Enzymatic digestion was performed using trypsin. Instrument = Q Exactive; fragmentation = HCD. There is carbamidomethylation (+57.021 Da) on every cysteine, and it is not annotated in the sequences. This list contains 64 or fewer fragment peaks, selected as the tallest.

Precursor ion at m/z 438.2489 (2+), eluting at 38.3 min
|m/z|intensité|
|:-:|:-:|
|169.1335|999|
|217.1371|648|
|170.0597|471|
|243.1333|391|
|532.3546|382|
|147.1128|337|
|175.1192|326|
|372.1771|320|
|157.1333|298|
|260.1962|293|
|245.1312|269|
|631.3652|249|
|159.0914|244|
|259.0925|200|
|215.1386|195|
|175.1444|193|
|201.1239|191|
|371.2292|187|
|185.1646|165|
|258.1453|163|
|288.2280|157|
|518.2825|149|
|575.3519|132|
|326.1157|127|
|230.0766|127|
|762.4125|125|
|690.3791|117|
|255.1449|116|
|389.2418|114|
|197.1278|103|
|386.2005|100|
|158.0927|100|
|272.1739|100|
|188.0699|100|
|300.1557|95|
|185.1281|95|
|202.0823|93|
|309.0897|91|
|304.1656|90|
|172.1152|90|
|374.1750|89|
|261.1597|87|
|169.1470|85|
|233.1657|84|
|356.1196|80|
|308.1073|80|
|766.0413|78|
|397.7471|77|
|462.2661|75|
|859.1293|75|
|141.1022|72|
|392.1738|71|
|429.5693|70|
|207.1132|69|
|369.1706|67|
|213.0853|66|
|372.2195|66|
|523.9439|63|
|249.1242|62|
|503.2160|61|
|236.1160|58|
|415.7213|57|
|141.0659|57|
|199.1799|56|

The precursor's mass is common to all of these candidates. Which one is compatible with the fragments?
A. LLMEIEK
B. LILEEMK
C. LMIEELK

C.

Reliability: 0.99
Interpreted peaks: [(147.1128, "y1"), (260.1962, "y2"), (389.2418, "y3"), (518.2825, "y4"), (631.3652, "y5"), (762.4125, "y6"), (245.1312, "b2"), (371.2292, "y3-H2O"), (217.1371, "a2"), (372.1771, "int IEE"), (374.1750, "int MIE"), (503.2160, "int MIEE")]